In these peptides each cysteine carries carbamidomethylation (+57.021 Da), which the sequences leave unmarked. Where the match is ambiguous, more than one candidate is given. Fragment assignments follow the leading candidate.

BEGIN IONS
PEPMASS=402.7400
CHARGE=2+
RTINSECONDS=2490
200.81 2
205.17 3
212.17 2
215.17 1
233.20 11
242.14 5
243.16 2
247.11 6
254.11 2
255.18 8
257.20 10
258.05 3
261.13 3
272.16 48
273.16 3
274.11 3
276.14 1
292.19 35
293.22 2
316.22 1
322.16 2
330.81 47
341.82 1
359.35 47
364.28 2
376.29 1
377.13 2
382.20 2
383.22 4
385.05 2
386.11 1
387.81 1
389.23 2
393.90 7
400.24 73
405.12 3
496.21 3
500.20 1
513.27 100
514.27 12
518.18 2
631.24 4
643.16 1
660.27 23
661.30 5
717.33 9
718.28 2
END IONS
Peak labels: y(2) +PR 272.16 | y(3) +K 400.24 | y(4) +L 513.27 | y(4)^2+ 257.20 | y(5) +F 660.27 | y(5)^2+ 330.81 | y(6) +G 717.33 | y(6)^2+ 359.35 | b(3) +SGF 292.19 | b(4) +L 405.12 | y(2)-NH3 255.18 | y(3)-NH3 383.22 | y(4)-NH3 496.21 | a(4) 377.13 | y(4) isotope 514.27 | y(5) isotope 661.30 | y(6) isotope 718.28
Candidate peptides:
1. SGFLKPR - 99%
Modified residues: none | Elemental formula: C37H61N11O9 | Monoisotopic mass: 803.4654 Da | Mass error: +0.1 ppm | Bond coverage: 5 of 6 | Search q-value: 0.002 | Protein: D-3-phosphoglycerate dehydrogenase (serA, P35136) | Location: 369-375 | Taxon: Bacillus subtilis | Peptide ends: one end was not made by the enzyme

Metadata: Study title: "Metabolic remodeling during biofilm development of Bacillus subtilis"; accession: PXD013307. Organism(s): Bacillus subtilis subsp. subtilis NCIB 3610 = ATCC 6051 = DSM 10. The sample: strain: NCIB 3610; material: pellicle biofilm cells; time: 28 h. Digestion of the proteins employed trypsin. The spectra were recorded with HCD fragmentation. Expect fragment mass errors of up to 0.5 m/z.